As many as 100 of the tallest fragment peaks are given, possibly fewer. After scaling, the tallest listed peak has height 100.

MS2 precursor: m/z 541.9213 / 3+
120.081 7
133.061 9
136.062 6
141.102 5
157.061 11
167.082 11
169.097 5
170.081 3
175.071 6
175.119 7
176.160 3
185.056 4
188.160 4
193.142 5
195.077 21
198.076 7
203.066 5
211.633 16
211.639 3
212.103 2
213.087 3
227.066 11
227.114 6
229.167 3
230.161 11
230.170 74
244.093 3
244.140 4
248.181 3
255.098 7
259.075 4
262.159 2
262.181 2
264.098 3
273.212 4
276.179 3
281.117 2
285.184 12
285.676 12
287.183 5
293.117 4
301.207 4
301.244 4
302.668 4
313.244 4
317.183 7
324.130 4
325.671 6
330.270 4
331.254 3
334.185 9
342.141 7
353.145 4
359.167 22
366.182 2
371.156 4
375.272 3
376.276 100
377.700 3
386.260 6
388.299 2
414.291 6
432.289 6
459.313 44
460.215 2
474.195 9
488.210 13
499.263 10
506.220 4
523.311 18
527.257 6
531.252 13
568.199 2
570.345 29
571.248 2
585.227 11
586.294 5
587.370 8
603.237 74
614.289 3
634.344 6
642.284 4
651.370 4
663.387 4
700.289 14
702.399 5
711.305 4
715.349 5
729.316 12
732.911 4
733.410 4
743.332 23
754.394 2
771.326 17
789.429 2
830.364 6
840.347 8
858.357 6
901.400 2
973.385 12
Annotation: 227.066 b2-H2O | 230.161 y2-CH4SO(2+) | 230.170 intact tag | 262.159 y2(2+) | 293.117 b5-H2O(2+) | 359.167 int DSR | 371.156 int DPAS | 376.276 y1 | 459.313 y2-CH4SO | 460.215 a4 | 474.195 int DSRD | 488.210 b4 | 523.311 y2 | 585.227 b5-H2O | 587.370 y3-CH4SO | 603.237 b5 | 634.344 y3-NH3 | 651.370 y3 | 700.289 b6 | 702.399 y4-CH4SO | 743.332 a7 | 771.326 b7 | 789.429 y5-CH4SO | 830.364 a8 | 840.347 b8-H2O | 858.357 b8 | 973.385 b9
Candidate: [Acetyl]-SDSRDPASDQM[Oxidation]K[TMT6plex]
Assignment confidence: confident
PTMs: acetylation on the N-terminus, oxidation on M11 and a TMT 6/10/11-plex tag on K12; Precursor error: +0.7 ppm; Neutral mass: 1622.742 Da; Stretches of unproven order: S1-R4

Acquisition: The sample under study is from Mus musculus. Conditions of this sample: material: liver. Enzyme used for proteolysis: trypsin. The instrument was Q Exactive HF.